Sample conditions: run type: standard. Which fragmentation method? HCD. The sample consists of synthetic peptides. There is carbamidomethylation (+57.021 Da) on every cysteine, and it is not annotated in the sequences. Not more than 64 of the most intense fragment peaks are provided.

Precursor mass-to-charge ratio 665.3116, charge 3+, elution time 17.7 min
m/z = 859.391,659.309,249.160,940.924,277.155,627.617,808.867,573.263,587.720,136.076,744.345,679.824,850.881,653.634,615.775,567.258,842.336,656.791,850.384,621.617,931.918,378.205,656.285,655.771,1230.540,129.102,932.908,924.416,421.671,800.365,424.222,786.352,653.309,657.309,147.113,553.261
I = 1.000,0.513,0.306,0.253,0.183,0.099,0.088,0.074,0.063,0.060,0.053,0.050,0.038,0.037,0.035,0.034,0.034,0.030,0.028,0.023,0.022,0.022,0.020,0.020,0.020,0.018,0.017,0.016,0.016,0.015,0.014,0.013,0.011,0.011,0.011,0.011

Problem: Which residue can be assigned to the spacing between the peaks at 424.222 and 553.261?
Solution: The interval measures 129.039 and matches glutamate (E), residue mass 129.043.

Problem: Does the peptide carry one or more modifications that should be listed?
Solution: No, nothing to report.

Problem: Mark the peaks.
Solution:
m/z 147.113: y1 +K
m/z 424.222: y3 +YN
m/z 553.261: y4 +E
m/z 842.336: y6 +CE
m/z 421.671: y6^2+
m/z 1230.540: y9 +PYK
m/z 615.775: y9^2+
m/z 679.824: y10^2+ +K
m/z 744.345: y11^2+ +E
m/z 808.867: y12^2+ +E
m/z 859.391: y13^2+ +T
m/z 573.263: y13^3+
m/z 940.924: y14^2+ +Y
m/z 627.617: y14^3+
m/z 277.155: b2 +IY
m/z 378.205: b3 +T
m/z 924.416: b14^2+
m/z 129.102: y1-H2O
m/z 850.384: y13-H2O^2+
m/z 850.881: y13-NH3^2+
m/z 931.918: y14-H2O^2+
m/z 249.160: a2
m/z 659.309: precursor-H2O^3+
m/z 136.076: imm Y

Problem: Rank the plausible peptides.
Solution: IYTEEKPYKCEEYNK (prob. 0.99)